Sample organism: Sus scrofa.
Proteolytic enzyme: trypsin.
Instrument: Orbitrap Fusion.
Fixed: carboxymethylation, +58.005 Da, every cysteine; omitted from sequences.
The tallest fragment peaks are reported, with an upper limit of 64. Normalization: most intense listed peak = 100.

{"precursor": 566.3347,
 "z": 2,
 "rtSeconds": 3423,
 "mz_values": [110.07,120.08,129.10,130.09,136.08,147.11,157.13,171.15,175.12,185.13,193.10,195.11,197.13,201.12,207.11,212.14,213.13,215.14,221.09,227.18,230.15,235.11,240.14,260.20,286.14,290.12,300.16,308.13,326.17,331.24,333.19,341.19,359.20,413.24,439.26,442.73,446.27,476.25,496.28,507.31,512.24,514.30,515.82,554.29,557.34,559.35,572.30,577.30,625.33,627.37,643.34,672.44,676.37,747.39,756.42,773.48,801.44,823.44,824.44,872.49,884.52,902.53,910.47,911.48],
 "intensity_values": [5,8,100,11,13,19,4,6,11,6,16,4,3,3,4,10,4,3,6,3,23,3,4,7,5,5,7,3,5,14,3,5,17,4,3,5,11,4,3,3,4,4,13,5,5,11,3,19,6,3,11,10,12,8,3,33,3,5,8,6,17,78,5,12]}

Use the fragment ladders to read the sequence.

Precursor m/z 566.3347 at 2+ works out to 1130.655 Da neutral mass.

y ions: C-terminus first, starting mass water plus a proton (19.018):
y1 147.11: +128.09 = K
y2 260.20: +113.09 = L/I
y3 331.24: +71.04 = A
y4 446.27: +115.03 = D
y5 559.35: +113.08 = L/I
y6 672.44: +113.09 = L/I
y7 773.48: +101.04 = T
y8 902.53: +129.05 = E
How far from the last y ion to MH+? 229.13 = a gap that could be K + T

b series, N-terminal residue first, counted from a proton (1.007):
b2 230.15: +229.14 = a gap that could be K + T
b3 359.20: +129.05 = E
b ion 801.44: +442.24 = unidentified residues
b ion 872.49: +71.05 = A
Gap from the last b ion to MH+ - H2O: 241.16 = a gap that could be K + L/I, or L/I + Q

These steps get as far as [gap 229.14]ETLLDALK, leaving the gaps open. L stands for leucine or isoleucine, which have the same mass.

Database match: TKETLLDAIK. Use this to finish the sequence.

229.14: TK, 229.143 by calculation
Whole peptide: calculated 1130.655 Da, measured 1130.655.

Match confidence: 99%
Annotated peaks:
* 129.10 = y1-H2O
* 130.09 = y1-NH3
* 147.11 = y1
* 157.13 = int(AI-CO)
* 185.13 = int(AI)
* 197.13 = int(TL-H2O)
* 212.14 = b2-H2O
* 213.13 = b2-NH3
* 215.14 = int(TL)
* 227.18 = int(LL)
* 230.15 = b2
* 260.20 = y2
* 300.16 = int(LDA)
* 331.24 = y3
* 341.19 = b3-H2O
* 359.20 = b3
* 413.24 = int(LLDA)
* 446.27 = y4
* 507.31 = y9-NH3²⁺
* 515.82 = y9²⁺
* 557.34 = p-H2O²⁺
* 559.35 = y5
* 672.44 = y6
* 773.48 = y7
* 801.44 = b7
* 872.49 = b8
* 884.52 = y8-H2O
* 902.53 = y8
Probable second peptide in the scan: GYSFVTTAER [z=2] - y1 175.12, b2 221.09, b3 308.13, y4 476.25, y5 577.30, y6 676.37, y7 823.44, y8 910.47